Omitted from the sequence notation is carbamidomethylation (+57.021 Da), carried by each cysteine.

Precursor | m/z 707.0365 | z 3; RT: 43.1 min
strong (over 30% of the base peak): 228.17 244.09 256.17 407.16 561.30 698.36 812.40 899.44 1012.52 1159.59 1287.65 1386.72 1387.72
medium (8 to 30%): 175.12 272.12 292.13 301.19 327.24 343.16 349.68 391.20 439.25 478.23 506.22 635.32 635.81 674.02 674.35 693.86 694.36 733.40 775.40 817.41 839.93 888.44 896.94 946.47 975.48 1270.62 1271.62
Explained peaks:
m/z 175.12: y1 +R
m/z 561.30: y5
m/z 698.36: y6 +H
m/z 349.68: y6^2
m/z 812.40: y7 +N
m/z 899.44: y8 +S
m/z 1012.52: y9 +L
m/z 1159.59: y10 +F
m/z 1287.65: y11 +Q
m/z 1386.72: y12 +V
m/z 693.86: y12^2
m/z 775.40: y13^2 +Y
m/z 896.94: y16^2 +DGA
m/z 946.47: y17^2 +V
m/z 674.02: y18^3 +K
m/z 228.17: b2 +VK
m/z 327.24: b3 +V
m/z 733.40: b7
m/z 1270.62: y11-NH3
m/z 635.32: y11-H2O^2
m/z 635.81: y11-NH3^2
m/z 244.09: int(DGA)
m/z 272.12: int(VDG)
m/z 292.13: int(GAY)
m/z 343.16: int(VDGA)
m/z 391.20: int(YVQ)
m/z 407.16: int(DGAY)
m/z 674.35: y18^3+i
m/z 694.36: y12^2+i
m/z 1271.62: y11-NH3+i
m/z 1387.72: y12+i
Assignment: VKVDGAYVQFLSNHGSLER
Confidence in the match: 99%
Close rivals: none
Modified residues: none
Monoisotopic mass: 2118.0858 Da
Backbone bonds with an ion: 13 of 18
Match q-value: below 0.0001
Protein match: Uncharacterized protein (FUG_LOCUS35048, A0A2H3FK89)
Residues: 190-208
Organism: Gibberella zeae
Observed mass: 2118.088 Da
Residues the ladder does not order: D4-A6, G15-E18

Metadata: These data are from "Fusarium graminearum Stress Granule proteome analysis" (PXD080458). Sample: Fusarium graminearum. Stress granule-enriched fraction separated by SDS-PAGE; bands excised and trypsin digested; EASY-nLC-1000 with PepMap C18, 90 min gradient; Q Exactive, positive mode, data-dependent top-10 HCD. Digestion enzyme: trypsin. The spectra were recorded on Q Exactive.